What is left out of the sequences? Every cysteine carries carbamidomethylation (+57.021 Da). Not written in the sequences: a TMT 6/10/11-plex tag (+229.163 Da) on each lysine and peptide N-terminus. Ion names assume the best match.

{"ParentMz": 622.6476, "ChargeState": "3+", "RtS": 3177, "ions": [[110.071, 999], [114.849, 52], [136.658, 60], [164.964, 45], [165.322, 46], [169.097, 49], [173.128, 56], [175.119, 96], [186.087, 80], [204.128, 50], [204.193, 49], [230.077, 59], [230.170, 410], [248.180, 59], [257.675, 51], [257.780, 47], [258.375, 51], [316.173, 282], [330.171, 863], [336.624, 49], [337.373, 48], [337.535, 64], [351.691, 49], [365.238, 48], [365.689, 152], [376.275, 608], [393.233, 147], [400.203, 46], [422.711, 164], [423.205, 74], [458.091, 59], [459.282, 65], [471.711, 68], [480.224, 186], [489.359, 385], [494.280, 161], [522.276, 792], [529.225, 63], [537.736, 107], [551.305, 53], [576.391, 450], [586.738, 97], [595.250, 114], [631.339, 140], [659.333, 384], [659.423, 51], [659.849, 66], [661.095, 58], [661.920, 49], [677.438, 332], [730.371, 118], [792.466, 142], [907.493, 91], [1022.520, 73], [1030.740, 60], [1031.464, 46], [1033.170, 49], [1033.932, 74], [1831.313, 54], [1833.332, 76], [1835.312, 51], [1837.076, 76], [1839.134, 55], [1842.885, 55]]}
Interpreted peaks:
ion	m/z
imm(H)	110.071
internal AN	186.087
internal ND	230.077
intact tag	230.170
b(3)^2	330.171
a(1)	365.238
b(4)^2	365.689
y(1)	376.275
b(1)	393.233
b(5)^2	422.711
b(6)-17^2	471.711
b(6)^2	480.224
y(2)	489.359
a(2)	494.280
b(2)	522.276
b(7)-17^2	529.225
b(7)^2	537.736
y(3)	576.391
b(8)-17^2	586.738
b(8)^2	595.250
a(3)	631.339
b(3)	659.333
y(4)-18	659.423
y(4)	677.438
b(4)	730.371
y(5)	792.466
y(6)	907.493
y(7)	1022.520
Peptide: YEHANDDDTSLK [99%]
Modifications: only the fixed ones
Calculated mass: 1864.9209 Da
Precursor mass error: +0.1 ppm
Matched intensity: 76%
Bonds covered: 11 of 11
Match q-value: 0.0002
Protein match: Pyridoxal-dependent decarboxylase domain-containing protein 1 (Pdxdc1, Q99K01)
Protein positions: 525-536
Species: Mus musculus
Residues the ladder does not order: none

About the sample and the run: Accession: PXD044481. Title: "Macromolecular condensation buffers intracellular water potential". The sample material stems from Mus musculus. Conditions of this sample: material: primary lung fibroblasts; tmt channels: control, hypoosmotic, hyperosmotic, low temperature, high temperature (duplicates) mixed in one run. Protease for the digest: trypsin. The instrument in this experiment was Q Exactive; ions were fragmented by HCD.